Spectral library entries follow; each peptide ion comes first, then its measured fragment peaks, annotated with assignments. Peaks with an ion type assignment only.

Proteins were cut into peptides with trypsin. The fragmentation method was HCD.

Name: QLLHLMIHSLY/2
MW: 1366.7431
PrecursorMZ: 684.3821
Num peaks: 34
101.071 106 a1
110.071 999 H immonium
136.076 298 Y immonium
173.129 176 internal SL-CO
182.082 51 y1
201.124 107 internal SL
214.155 176 a2
223.156 113 internal LH-CO
224.140 62 b2-H2O
225.098 75 internal HS
242.150 120 b2
251.150 162 internal LH
355.234 51 b3
364.235 44 internal LLH
382.189 43 internal HLM
475.266 91 b4-NH3
484.779 82 b8-H2O^2
485.272 115 b8-NH3^2
493.784 75 b8^2
495.275 75 internal LHLM
501.247 46 y4-H2O
519.255 63 y4
528.295 137 b9-H2O^2
528.787 116 b9-NH3^2
537.300 47 b9^2
588.351 66 b5-NH3
605.376 47 b5
718.407 87 b6-H2O
719.388 160 b6-NH3
736.419 89 b6
831.494 103 b7-H2O
832.471 176 b7-NH3
849.503 133 b7
1013.525 52 y8
Match confidence: near certain

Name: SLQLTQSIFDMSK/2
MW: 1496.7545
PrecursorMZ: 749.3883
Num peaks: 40
101.071 796 Q immonium
104.053 52 M immonium
120.081 244 F immonium
129.102 109 y1-H2O
130.086 54 y1-NH3
147.113 113 y1
173.128 999 a2
201.123 393 b2
214.155 161 internal LQ-CO
216.134 42 y2-H2O
230.114 90 internal TQ
234.145 212 y2
242.150 155 internal LQ
263.103 39 internal FD
299.135 54 internal TQS-H2O
311.172 66 b3-H2O
317.146 46 internal TQS
325.187 95 internal QLT-H2O
329.182 394 b3
343.198 52 internal QLT
365.186 210 y3
376.187 39 internal IFD
430.230 54 internal LTQS
442.266 60 b4
463.221 57 internal SIFD
480.213 232 y4
525.303 51 b5-H2O
627.281 408 y5
640.322 139 y11-H2O^2
740.365 163 y6
827.397 395 y7
937.445 57 y8-H2O
938.425 185 y8-NH3
955.456 154 y8
1038.494 50 y9-H2O
1056.504 577 y9
1151.576 56 y10-H2O
1169.588 323 y10
1280.620 86 y11-NH3
1297.646 60 y11
Match confidence: near certain

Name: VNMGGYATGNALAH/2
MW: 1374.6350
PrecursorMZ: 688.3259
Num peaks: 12
110.071 602 H immonium
136.076 254 Y immonium
156.077 999 y1
197.093 112 b2-NH3
214.119 418 b2
227.114 138 y2
246.091 103 internal MGG
582.299 123 y6
683.346 134 y7
754.386 175 y8
974.464 86 y10
1031.492 214 y11
Match confidence: near certain